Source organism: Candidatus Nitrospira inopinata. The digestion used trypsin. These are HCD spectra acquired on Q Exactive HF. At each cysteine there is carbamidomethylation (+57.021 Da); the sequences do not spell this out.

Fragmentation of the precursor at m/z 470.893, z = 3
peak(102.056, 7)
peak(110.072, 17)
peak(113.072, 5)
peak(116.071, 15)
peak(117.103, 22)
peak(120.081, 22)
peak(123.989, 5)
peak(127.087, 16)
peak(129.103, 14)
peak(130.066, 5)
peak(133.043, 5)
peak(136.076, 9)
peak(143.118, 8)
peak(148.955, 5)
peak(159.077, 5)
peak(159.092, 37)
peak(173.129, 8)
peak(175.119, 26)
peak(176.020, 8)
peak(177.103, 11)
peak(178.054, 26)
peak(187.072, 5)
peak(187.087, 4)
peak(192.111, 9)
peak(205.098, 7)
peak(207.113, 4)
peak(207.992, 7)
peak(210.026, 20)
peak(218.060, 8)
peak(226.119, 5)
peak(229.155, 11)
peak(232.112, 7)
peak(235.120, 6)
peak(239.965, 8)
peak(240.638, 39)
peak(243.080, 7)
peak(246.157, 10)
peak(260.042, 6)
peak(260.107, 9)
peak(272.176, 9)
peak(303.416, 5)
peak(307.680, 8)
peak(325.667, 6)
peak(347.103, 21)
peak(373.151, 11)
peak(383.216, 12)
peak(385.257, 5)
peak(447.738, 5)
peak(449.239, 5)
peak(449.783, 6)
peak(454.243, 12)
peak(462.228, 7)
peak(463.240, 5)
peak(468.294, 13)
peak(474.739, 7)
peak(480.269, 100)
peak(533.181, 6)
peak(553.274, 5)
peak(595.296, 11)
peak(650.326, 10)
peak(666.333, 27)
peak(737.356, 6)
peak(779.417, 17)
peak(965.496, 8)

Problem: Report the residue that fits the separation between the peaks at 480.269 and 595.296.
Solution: The distance between the peaks is 115.027, which fits the residue mass of aspartate (D), 115.027.

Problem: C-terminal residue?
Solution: Residue: arginine (R).

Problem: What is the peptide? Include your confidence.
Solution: VCGEWLADPHAR (confidence 0.99)

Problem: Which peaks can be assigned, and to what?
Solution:
* 102.06 = immonium E
* 110.07 = immonium H
* 133.04 = immonium C(cam)
* 159.08 = internal-GE-CO
* 159.09 = immonium W
* 175.12 = y1
* 187.07 = internal-GE
* 192.11 = y3 2+
* 218.06 = internal-CG
* 232.11 = a2
* 235.12 = internal-PH
* 240.64 = y4 2+
* 246.16 = y2
* 260.11 = b2
* 347.10 = internal-CGE
* 373.15 = internal-GEW
* 383.22 = y3
* 463.24 = y4-NH3
* 474.74 = y8-NH3 2+
* 480.27 = y4
* 533.18 = internal-CGEW
* 595.30 = y5
* 666.33 = y6
* 779.42 = y7
* 965.50 = y8

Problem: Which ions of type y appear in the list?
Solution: y1, y2, y3, y4, y5, y6, y7 and y8.

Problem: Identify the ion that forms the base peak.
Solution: The ion y4 accounts for m/z 480.269: the last 4 residues (PHAR), charge 1+.